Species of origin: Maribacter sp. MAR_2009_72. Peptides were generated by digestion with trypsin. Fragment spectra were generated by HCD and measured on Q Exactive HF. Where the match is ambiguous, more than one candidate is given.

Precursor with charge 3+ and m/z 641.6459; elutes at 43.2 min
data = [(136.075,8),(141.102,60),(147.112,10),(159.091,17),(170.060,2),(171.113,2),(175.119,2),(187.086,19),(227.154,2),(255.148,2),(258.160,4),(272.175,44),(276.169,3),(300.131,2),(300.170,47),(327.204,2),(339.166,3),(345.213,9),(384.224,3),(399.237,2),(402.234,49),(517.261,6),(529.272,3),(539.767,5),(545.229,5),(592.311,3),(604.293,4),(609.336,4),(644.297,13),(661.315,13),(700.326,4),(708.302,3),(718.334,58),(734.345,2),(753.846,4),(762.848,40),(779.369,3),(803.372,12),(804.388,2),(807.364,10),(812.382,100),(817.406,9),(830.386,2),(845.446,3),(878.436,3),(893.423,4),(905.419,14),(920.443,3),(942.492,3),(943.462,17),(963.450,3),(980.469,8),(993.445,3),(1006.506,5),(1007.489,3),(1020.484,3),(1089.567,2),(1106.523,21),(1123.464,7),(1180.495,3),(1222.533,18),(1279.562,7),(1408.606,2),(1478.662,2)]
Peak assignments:
147.11 → y1
345.21 → y3
402.23 → y4
517.26 → y5
604.29 → y6
661.32 → y7
718.33 → y8
817.41 → y9
980.47 → y10
734.35 → y14++
762.85 → y15++
812.38 → y16++
905.42 → y17++
300.17 → b2
399.24 → b3
943.46 → b8
1106.52 → b9
327.20 → y3-H2O
384.22 → y4-H2O
700.33 → y8-H2O
963.45 → y10-NH3
753.85 → y15-H2O++
803.37 → y16-H2O++
272.18 → a2
136.08 → immonium Y
159.09 → immonium W
ID: LWVGTRDDYVGGSDGPTK [99%]
Modified residues: none
Formula: C84H127N23O29
Error: -0.6 ppm
Bonds covered: 13 of 17
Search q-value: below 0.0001
From protein: Gliding motility-associated C-terminal domain-containing protein (SAMN05192540_3848, A0A1H4UNN7)
Position in protein: 168-185
Precursor neutral mass: 1921.916 Da